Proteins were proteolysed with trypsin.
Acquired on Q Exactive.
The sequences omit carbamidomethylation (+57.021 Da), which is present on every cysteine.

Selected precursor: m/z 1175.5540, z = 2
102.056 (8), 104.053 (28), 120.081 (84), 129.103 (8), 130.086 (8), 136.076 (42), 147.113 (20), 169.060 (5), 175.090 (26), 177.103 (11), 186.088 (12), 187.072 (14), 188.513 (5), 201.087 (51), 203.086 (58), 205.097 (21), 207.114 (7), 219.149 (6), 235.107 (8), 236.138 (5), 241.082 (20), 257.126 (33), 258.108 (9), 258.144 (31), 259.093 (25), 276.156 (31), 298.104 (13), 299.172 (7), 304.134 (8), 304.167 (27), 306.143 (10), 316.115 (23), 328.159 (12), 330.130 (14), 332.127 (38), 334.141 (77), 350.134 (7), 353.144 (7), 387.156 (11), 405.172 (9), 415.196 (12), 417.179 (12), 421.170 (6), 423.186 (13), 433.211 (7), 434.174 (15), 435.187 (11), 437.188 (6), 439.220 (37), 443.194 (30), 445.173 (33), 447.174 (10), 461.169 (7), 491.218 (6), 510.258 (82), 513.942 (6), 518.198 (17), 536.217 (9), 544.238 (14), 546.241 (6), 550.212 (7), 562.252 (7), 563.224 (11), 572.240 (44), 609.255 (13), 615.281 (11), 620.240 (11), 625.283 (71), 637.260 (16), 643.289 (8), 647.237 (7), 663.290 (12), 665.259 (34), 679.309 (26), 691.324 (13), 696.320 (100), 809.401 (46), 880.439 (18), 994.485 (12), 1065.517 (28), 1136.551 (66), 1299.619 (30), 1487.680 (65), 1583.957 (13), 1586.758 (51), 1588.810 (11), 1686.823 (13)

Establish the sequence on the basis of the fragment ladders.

Precursor at m/z 1175.5540 and 2+, hence neutral mass 2349.093 Da.

y series | from C-terminus | start H2O + H+ (19.018):
y1 147.113: +128.095 = K
y2 276.156: +129.043 = E
y3 439.220: +163.064 = Y
y4 510.258: +71.038 = A
y5 625.283: +115.025 = D
y6 696.320: +71.037 = A
y7 809.401: +113.081 = L/I
y8 880.439: +71.038 = A
y9 994.485: +114.046 = N
y10 1065.517: +71.032 = A
y11 1136.551: +71.034 = A
y12 1299.619: +163.068 = Y
y(n) 1586.758: +287.139 = a gap consistent with M + R, or T + W
Spacing between the final y ion and MH+: 763.34 = a gap (residues unknown)

b series, reading in from the N-terminus, initial value a proton (1.007):
b2 203.086: +202.079 = a gap consistent with A + M, or D + S, or T + T
b3 332.127: +129.041 = E
b4 461.169: +129.042 = E
b6 665.259: +204.090 = a gap consistent with F + G

Joining the ladders at b 665.259 and y 1586.758: 99.09 = V

So far the sequence reads <202.079>EE<204.090>V<287.139>YAANALADAYEK, with masses in place of the unread parts. I and L are not distinguished.

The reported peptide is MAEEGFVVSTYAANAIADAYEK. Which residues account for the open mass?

202.079: MA, 202.078 by calculation
204.090: GF, 204.090 by calculation
287.139: VST, 287.148 by calculation
Its calculated mass is 2349.083 Da, and the precursor gives 2349.093.

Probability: 99%
Explained peaks: y(1) 147.113, y(2) 276.156, y(3) 439.220, y(4) 510.258, y(5) 625.283, y(6) 696.320, y(7) 809.401, y(8) 880.439, y(9) 994.485, y(10) 1065.517, y(11) 1136.551, y(12) 1299.619, y(15) 1586.758, b(2) 203.086, b(3) 332.127, b(4) 461.169, b(6) 665.259, y(1)-H2O 129.103, y(1)-NH3 130.086, y(2)-H2O 258.144, a(2) 175.090, a(3) 304.134, a(6) 637.260, int EG-H2O 169.060, int GF-CO 177.103, int AN 186.088, int EG 187.072, int AE 201.087, int GF 205.097, int YA-CO 207.114, int YA 235.107, int EE-H2O 241.082, int AAN 257.126, int ADA 258.108, int EE 259.093, int EEG-H2O 298.104, int NAI 299.172, int GFV 304.167, int YAA 306.143, int EEG 316.115, int AANA 328.159, int AEE 330.130, int EGF 334.141, int DAY 350.134, int ADAY 421.170, int STYA 423.186, int EGFV 433.211, immonium E 102.056, immonium M 104.053, immonium F 120.081, immonium Y 136.076